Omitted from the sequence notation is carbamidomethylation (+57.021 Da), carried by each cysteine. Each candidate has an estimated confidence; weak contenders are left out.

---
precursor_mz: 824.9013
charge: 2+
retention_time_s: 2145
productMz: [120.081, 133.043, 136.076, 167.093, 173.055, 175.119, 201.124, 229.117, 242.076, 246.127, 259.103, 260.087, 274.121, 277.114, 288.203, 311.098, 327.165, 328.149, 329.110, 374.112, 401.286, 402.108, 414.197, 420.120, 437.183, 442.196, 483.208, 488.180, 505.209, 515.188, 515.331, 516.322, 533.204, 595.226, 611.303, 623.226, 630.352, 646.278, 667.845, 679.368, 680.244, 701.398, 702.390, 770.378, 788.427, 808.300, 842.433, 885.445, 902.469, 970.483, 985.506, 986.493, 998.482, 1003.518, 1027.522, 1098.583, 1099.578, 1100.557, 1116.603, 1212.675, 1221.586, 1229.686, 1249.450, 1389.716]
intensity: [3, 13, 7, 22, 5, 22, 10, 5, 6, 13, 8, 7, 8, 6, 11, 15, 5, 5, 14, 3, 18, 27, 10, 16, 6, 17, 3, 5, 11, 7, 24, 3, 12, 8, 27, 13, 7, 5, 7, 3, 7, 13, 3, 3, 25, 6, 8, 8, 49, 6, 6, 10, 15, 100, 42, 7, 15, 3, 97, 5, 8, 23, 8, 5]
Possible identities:
- DGSCILTNSADNILR (almost certain, 99%)
Molecular formula: C66H113N21O26S | Precursor mass error: -0.4 ppm | Source protein: Telomerase Cajal body protein 1 (WRAP53, Q9BUR4) | Location: 180-194
Marked peaks:
ion	m/z
y1+	175.119
y2+	288.203
y3+	401.286
y4+	515.331
y5+	630.352
y6+	701.398
y7+	788.427
y8+	902.469
y9+	1003.518
y10+	1116.603
y11+	1229.686
y12+	1389.716
b2+	173.055
b3+	260.087
b4+	420.120
b5+	533.204
y8-NH3+	885.445
y9-H2O+	985.506
y9-NH3+	986.493
y10-H2O+	1098.583
y10-NH3+	1099.578
b3-H2O+	242.076
b4-H2O+	402.108
b5-H2O+	515.188
a5+	505.209
internal CI-CO	246.127
internal CI	274.121
internal ADNI	414.197
Imm-C(cam)	133.043

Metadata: organism=Homo sapiens. Conditions of this sample: run type: fraction series; strain: Hep3B; material: cells; health: hepatocellular carcinoma; method: Q Exactive, data-dependent LC-MS/MS; fraction: fraction 5. The fragmentation method was HCD.